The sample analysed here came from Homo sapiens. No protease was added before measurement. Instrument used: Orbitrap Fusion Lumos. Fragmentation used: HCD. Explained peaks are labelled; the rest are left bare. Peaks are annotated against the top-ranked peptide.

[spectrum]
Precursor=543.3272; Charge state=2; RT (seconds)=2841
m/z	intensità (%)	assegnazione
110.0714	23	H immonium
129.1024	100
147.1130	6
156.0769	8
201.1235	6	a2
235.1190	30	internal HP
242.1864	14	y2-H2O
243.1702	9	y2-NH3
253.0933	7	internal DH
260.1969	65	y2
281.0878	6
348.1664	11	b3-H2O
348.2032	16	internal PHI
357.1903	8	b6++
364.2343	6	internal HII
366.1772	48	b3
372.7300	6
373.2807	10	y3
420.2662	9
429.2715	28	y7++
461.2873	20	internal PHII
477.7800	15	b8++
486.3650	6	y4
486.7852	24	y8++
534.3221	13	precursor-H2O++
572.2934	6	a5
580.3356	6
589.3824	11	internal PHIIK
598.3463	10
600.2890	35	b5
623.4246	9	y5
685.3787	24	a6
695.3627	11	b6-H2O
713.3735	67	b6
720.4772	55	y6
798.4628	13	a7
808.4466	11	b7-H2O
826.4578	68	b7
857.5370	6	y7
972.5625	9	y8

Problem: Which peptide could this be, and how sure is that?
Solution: LDHPHIIKL (99%)

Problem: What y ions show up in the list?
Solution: y2, y3, y4, y5, y6, y7 and y8.

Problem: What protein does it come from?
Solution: Serine/threonine-protein kinase SIK2 (SIK2, Q9H0K1), residues 74 to 82.